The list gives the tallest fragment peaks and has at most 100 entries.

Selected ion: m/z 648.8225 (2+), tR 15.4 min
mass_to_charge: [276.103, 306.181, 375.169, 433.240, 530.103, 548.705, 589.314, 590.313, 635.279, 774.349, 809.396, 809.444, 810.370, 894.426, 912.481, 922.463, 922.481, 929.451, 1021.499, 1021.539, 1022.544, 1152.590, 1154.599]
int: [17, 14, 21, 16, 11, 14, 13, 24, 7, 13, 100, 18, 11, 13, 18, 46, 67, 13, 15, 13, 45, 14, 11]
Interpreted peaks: y4 589.314; y6 +GY 809.396; y7 +L 922.481; y8 +V 1021.539; y9 +M 1152.590; b2 +[Carbamidomethyl]-SM 276.103; b3 +V 375.169; b7 894.426
Candidate sequences:
1. [Carbamidomethyl]-SMVLGYWDIR - 0.75
2. SM[Carbamidomethyl]VLGYWDIR - 0.05
Observed mass: 1295.630 Da

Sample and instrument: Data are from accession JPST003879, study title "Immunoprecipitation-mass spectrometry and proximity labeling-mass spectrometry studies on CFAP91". Organism(s): Mus musculus. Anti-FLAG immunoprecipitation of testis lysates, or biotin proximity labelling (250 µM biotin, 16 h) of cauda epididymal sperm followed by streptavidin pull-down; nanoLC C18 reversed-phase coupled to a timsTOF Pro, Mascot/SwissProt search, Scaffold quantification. Cleaved with trypsin.